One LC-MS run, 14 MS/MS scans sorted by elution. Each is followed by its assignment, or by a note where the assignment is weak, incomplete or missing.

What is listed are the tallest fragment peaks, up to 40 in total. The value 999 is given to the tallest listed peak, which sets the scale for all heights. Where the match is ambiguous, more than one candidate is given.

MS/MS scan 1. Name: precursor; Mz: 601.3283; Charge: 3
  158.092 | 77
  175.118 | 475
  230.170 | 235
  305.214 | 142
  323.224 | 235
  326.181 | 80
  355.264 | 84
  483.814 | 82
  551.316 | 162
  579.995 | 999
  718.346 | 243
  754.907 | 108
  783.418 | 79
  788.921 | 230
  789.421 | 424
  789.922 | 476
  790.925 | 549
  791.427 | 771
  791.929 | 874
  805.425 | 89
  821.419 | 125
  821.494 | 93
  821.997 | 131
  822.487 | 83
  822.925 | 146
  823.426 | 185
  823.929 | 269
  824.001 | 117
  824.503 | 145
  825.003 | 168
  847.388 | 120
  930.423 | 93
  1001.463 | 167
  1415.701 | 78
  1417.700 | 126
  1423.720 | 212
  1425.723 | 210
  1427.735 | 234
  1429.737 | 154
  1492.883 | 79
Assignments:
y1+	175.12
y7+	718.35
y8+	847.39
y1-NH3+	158.09
y9-CH4SO+	930.42
y10-CH4SO+	1001.46
b10-H2O++	805.43
precursor-CH4SO+++	580.00
cleaved tag	305.21
Leading candidate: [TMTpro]-K[TMTpro]AM[Oxidation]Q[Deamidated]GAGTQER
Confidence: likely, 65%

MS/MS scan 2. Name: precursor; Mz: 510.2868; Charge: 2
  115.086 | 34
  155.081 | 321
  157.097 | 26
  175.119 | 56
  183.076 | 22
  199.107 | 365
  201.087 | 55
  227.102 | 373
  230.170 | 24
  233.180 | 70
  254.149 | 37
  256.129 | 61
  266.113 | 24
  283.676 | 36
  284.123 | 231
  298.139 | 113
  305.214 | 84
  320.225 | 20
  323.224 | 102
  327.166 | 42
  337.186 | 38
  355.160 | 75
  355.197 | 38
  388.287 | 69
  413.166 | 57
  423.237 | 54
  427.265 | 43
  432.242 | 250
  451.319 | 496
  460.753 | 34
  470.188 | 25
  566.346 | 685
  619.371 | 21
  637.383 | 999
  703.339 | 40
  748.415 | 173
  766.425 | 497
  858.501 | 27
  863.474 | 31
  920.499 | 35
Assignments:
y1+	451.32
y2+	566.35
y3+	637.38
y4+	766.43
y5+	863.47
y5++	432.24
y6+	920.50
y6++	460.75
b2+	157.10
b3+	254.15
y3-H2O+	619.37
y4-H2O+	748.42
y5-H2O++	423.24
int(GP)	155.08
int(EA-H2O)	183.08
int(PE-CO)	199.11
int(EA)	201.09
int(PE)	227.10
int(GPE-H2O)	266.11
int(GPE)	284.12
int(PEA)	298.14
int(GPEA)	355.16
int(PEAD)	413.17
cleaved tag	305.21
Leading candidate: VGPEADK[TMTpro]
Confidence: confident, 99%
Matched intensity: 87%

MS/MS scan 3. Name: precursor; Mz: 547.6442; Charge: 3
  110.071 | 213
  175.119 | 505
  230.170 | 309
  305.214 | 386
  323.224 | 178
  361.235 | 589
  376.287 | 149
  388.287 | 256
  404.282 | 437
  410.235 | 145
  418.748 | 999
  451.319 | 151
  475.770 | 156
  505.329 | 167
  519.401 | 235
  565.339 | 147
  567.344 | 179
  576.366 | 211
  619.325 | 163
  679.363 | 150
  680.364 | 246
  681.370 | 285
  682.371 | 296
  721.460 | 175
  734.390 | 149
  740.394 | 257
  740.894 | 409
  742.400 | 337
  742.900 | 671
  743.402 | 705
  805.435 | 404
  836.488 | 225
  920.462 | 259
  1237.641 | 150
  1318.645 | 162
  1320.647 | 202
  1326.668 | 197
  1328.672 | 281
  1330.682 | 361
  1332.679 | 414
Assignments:
y1+	175.12
y3+	721.46
y3++	361.24
y4+	836.49
y4++	418.75
y8+	1237.64
y8++	619.33
b1+	404.28
b2+	505.33
b3+	576.37
b5+	805.44
b6+	920.46
y4-NH3++	410.24
a1+	376.29
cleaved tag	305.21
Leading candidate: [TMTpro]-VTANN[Deamidated]DK[TMTpro]NR
Confidence: probable, 90%
Alternative assignments: [TMTpro]-VTAN[Deamidated]NDK[TMTpro]NR (unlikely, 5%)
Matched intensity: 42%

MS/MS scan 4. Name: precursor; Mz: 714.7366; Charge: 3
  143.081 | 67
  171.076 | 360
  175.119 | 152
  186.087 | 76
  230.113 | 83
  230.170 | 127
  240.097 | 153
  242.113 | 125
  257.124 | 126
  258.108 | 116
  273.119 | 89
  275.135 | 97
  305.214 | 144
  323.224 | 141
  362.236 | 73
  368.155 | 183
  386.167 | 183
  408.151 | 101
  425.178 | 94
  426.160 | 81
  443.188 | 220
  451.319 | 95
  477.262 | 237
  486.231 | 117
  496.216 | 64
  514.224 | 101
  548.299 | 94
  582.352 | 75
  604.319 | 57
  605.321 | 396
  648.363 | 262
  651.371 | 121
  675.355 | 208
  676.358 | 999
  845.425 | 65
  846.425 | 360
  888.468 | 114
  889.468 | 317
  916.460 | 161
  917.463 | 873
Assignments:
y1+	451.32
b1+	362.24
b2+	477.26
b3+	548.30
b4+	605.32
cleaved tag	305.21
Leading candidate: [TMTpro]-GDAGPK[TMTpro]GADGSP[Oxidation]GK[TMTpro]
Confidence: unlikely, 35%

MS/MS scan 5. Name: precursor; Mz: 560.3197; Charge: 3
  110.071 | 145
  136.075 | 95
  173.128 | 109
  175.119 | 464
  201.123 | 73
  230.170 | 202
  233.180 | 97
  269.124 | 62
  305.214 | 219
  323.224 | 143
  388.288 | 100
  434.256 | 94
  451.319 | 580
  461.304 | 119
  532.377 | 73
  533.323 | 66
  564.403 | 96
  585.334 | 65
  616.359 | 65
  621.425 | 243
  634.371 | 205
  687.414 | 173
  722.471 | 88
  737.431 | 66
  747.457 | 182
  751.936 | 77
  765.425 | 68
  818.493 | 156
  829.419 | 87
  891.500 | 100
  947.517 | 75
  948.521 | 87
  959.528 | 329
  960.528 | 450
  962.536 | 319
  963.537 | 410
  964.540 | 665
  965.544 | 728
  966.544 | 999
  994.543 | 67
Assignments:
y1+	451.32
y2+	564.40
y3+	621.43
y4+	722.47
b2+	201.12
b5+	585.33
b7+	829.42
b7-CH4SO+	765.43
a2+	173.13
cleaved tag	305.21
Leading candidate: ISVREPM[Oxidation]QTGIK[TMTpro]
Confidence: likely, 75%
Alternative assignments: ISVREP[Oxidation]MQTGIK[TMTpro] (unlikely, 20%)

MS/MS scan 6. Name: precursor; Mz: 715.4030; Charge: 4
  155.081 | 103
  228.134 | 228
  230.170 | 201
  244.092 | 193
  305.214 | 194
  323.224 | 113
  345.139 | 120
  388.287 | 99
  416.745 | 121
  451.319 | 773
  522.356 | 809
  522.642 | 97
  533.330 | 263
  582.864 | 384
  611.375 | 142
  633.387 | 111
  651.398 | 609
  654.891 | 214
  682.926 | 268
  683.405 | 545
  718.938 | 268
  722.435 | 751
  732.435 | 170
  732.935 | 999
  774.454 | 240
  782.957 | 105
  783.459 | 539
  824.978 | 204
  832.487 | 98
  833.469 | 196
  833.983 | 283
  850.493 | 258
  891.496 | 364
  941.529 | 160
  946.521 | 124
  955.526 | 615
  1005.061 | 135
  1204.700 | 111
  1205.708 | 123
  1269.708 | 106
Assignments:
y1+	451.32
y2+	522.36
y3+	651.40
y4+	722.44
y5+	850.49
b4++	533.33
b5++	582.86
b6++	611.38
b7++	654.89
b8++	683.41
b9++	732.94
b10++	783.46
b11++	833.98
b12++	891.50
b13++	955.53
b14++	1005.06
y3-H2O+	633.39
y5-H2O+	832.49
y5-NH3+	833.47
y5-H2O++	416.75
b10-H2O++	774.45
b11-H2O++	824.98
b13-H2O++	946.52
int(QV)	228.13
int(DQ)	244.09
int(TDQ)	345.14
cleaved tag	305.21
Leading candidate: [TMTpro]-E[Methyl]GK[TMTpro]QVGSGVTTDQVQAEAK[TMTpro]
Confidence: probable, 85%
Matched intensity: 83%

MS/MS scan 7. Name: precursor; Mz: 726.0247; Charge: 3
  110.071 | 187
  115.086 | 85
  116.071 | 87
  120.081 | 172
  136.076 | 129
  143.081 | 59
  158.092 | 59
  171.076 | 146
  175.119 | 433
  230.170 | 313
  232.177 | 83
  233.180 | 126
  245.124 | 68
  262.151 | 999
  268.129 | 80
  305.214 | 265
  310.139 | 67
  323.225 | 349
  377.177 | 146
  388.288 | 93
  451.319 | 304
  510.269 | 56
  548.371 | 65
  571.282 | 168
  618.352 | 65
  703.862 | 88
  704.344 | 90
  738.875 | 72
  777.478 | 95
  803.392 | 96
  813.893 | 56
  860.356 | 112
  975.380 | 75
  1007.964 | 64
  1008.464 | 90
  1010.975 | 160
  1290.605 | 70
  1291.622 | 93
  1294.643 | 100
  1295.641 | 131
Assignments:
y1+	175.12
y2+	262.15
y3+	377.18
y5+	571.28
y7+	860.36
y8+	975.38
b6++	738.88
b7++	803.39
y1-NH3+	158.09
y2-NH3+	245.12
int(PPD)	310.14
Imm-Y	136.08
cleaved tag	305.21
Leading candidate: [TMTpro]-K[TMTpro]YWN[Deamidated]DC[Carbamidomethyl]EPPDSR
Confidence: probable, 95%
Matched intensity: 45%

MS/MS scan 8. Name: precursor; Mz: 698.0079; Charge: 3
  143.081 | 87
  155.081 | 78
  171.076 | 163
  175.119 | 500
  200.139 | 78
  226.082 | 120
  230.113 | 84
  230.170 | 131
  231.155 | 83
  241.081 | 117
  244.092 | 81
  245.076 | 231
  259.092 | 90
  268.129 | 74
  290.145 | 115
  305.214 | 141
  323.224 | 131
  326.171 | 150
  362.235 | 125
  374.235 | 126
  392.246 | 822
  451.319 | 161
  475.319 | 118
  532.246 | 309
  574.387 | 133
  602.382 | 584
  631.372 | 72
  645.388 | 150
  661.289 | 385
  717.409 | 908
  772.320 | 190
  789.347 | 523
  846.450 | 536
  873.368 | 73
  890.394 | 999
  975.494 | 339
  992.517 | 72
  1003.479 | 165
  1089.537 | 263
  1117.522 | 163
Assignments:
y1+	175.12
y2+	290.15
y4+	532.25
y5+	661.29
y6+	789.35
y7+	890.39
y8+	1003.48
y9+	1117.52
b1+	392.25
b3+	602.38
b4+	717.41
b5+	846.45
b6+	975.49
b7+	1089.54
y6-NH3+	772.32
y7-NH3+	873.37
a3+	574.39
int(EN-H2O)	226.08
int(TQ)	230.11
int(EE-H2O)	241.08
int(EN)	244.09
int(DE)	245.08
int(EE)	259.09
int(PLD)	326.17
cleaved tag	305.21
Leading candidate: [TMTpro]-SPLDEENLTQENQDR
Confidence: confident, 99%
Matched intensity: 83%

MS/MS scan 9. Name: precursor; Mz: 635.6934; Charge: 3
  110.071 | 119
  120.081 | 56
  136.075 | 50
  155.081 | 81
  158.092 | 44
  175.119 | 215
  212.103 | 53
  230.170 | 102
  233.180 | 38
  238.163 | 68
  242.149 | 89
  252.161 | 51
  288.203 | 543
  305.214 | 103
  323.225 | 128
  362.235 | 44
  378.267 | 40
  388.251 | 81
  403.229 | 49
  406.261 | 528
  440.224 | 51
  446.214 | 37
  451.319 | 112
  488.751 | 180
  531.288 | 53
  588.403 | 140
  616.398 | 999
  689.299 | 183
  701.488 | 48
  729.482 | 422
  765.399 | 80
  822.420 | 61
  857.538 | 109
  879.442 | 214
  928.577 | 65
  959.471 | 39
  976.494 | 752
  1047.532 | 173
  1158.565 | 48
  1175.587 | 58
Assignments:
y1+	175.12
y2+	288.20
y3+	403.23
y4+	531.29
y6+	765.40
y7+	822.42
y8+	879.44
y8++	440.22
y9+	976.49
y9++	488.75
y10+	1047.53
y11+	1175.59
b1+	406.26
b3+	616.40
b4+	729.48
b5+	857.54
b6+	928.58
y1-NH3+	158.09
y9-NH3+	959.47
y11-NH3+	1158.57
a1+	378.27
a3+	588.40
a4+	701.49
int(PG)	155.08
int(PGG)	212.10
int(LQ)	242.15
int(PGGPH)	446.21
Imm-H	110.07
cleaved tag	305.21
Leading candidate: [TMTpro]-TPLLQAPGGPHQDLR picked at isotope +1
Confidence: confident, 99%
Matched intensity: 86%

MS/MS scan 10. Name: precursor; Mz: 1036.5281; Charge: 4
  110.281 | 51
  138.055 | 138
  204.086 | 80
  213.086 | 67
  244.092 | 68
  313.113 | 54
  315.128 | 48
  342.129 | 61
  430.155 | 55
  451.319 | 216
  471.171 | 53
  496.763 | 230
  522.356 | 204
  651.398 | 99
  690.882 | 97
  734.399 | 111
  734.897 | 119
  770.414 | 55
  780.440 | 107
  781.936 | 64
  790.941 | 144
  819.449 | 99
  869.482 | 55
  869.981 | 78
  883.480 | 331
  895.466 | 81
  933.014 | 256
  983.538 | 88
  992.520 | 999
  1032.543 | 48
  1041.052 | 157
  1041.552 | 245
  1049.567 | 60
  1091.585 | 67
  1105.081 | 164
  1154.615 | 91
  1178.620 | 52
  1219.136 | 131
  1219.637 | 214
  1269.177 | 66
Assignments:
y1+	451.32
y2+	522.36
y3+	651.40
y4+	780.44
y5+	895.47
y6+	992.52
y6++	496.76
y7+	1091.59
y8+	1178.62
b6++	690.88
b7++	734.40
b8++	790.94
b9++	819.45
b10++	883.48
b11++	933.01
b12++	983.54
b13++	1041.05
b14++	1105.08
b15++	1154.62
b16++	1219.14
b8-H2O++	781.94
b13-NH3++	1032.54
int(PD)	213.09
int(DQ)	244.09
int(N[Deamidated]AQ)	315.13
int(PDE)	342.13
int(N[Deamidated]AQN[Deamidated])	430.16
int(PDEE)	471.17
b7++ 13C	734.90
b13++ 13C	1041.55
b16++ 13C	1219.64
Leading candidate: [TMTpro]-QK[TMTpro]QEEESLGQVTDQVEVN[Deamidated]AQN[Deamidated]SVPDEEAK[TMTpro]
Confidence: possible, 50%
Alternative assignments: [TMTpro]-QK[TMTpro]QEEESLGQVTDQVEVNAQ[Deamidated]N[Deamidated]SVPDEEAK[TMTpro] (unlikely, 25%); [TMTpro]-QK[TMTpro]QEEESLGQVTDQVEVN[Deamidated]AQ[Deamidated]NSVPDEEAK[TMTpro] (unlikely, 15%)

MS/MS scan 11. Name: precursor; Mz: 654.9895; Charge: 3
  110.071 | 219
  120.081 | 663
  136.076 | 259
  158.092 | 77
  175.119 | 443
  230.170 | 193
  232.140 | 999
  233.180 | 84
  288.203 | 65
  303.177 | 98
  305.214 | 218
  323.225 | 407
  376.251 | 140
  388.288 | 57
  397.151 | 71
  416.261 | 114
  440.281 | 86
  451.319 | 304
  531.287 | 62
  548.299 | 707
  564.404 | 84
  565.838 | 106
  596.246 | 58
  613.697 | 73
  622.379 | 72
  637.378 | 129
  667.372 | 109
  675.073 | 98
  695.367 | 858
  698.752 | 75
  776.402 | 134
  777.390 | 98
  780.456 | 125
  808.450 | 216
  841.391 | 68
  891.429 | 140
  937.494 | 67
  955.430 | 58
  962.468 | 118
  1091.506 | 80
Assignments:
y1+	175.12
y2+	303.18
y3+	416.26
y4+	531.29
y6+	841.39
y7+	955.43
b1+	376.25
b3+	548.30
b4+	695.37
b5+	808.45
b6+	937.49
y1-NH3+	158.09
y6-CH4SO+	777.39
y7-CH4SO+	891.43
y8-CH4SO+	962.47
y9-CH4SO+	1091.51
a4+	667.37
a5+	780.46
Imm-F	120.08
Imm-Y	136.08
cleaved tag	305.21
Leading candidate: [TMTpro]-AGDFLEANYM[Oxidation]N[Deamidated]LQR
Confidence: confident, 98%
Matched intensity: 59%

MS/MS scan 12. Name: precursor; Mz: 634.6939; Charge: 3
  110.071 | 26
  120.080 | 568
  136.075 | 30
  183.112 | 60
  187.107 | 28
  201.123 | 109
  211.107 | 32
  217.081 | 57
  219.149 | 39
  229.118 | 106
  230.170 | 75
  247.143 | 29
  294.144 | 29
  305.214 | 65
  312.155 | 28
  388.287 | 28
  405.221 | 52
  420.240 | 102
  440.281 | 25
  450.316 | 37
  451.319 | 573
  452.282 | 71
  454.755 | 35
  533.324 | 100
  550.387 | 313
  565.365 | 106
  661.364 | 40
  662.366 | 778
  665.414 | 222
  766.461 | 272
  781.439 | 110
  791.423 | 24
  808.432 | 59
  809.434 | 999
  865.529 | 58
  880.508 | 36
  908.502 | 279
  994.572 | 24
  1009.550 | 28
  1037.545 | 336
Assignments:
y1+	451.32
y2+	550.39
y3+	665.41
y4+	766.46
y5+	865.53
y6+	994.57
b1+	420.24
b2+	533.32
b3+	662.37
b4+	809.43
b5+	908.50
b6+	1037.55
b4-H2O+	791.42
a4+	781.44
a5+	880.51
a6+	1009.55
int(VT-H2O)	183.11
int(VT)	201.12
int(VE-H2O)	211.11
int(TD)	217.08
int(FV-CO)	219.15
int(VE)	229.12
int(FV)	247.14
Imm-F	120.08
cleaved tag	305.21
Leading candidate: [TMTpro]-DLQ[Deamidated]FVEVTDVK[TMTpro]
Confidence: confident, 99%
Matched intensity: 89%

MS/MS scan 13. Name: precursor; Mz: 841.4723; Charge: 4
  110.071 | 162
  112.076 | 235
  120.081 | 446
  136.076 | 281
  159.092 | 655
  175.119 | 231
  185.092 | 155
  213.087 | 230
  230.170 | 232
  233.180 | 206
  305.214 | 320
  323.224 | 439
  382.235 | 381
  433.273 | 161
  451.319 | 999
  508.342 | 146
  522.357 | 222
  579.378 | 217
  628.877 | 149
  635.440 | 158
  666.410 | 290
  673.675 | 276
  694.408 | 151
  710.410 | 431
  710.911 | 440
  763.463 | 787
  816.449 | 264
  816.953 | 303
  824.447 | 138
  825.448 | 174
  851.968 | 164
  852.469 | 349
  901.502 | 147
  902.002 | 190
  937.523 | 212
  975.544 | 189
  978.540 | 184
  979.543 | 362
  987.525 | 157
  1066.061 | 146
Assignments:
y1+	451.32
y2+	579.38
y3+	666.41
y4+	763.46
y4++	382.24
y6+	975.54
b1+	433.27
b4+	824.45
b5++	628.88
b6++	710.41
b8++	816.45
b9++	851.97
b10++	901.50
b12-H2O++	978.54
int(PS)	185.09
int(PD)	213.09
Imm-Y	136.08
Imm-W	159.09
cleaved tag	305.21
b6++ 13C	710.91
b8++ 13C	816.95
b4+ 13C	825.45
b9++ 13C	852.47
b10++ 13C	902.00
Leading candidate: [TMTpro]-QLYN[Deamidated]K[TMTpro]YPDAVATWLNPDPSQK[TMTpro] picked at isotope +1
Confidence: probable, 85%
Matched intensity: 67%

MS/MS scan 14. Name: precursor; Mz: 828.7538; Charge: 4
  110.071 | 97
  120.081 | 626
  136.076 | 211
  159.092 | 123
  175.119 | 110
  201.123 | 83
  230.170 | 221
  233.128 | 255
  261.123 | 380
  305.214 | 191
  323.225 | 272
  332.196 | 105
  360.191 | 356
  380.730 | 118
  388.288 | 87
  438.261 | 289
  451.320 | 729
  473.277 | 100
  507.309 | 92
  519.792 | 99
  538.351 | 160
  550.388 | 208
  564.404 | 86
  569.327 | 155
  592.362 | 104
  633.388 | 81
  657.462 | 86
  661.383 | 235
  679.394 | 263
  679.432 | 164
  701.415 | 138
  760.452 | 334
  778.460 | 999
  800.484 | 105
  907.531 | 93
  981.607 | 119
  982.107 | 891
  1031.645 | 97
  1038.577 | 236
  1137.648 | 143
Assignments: no ion series assigned
Leading candidate: no peptide assigned

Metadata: Sample from Homo sapiens. Enzymatic digestion was performed using trypsin. Measured on Orbitrap Exploris 480 (HCD).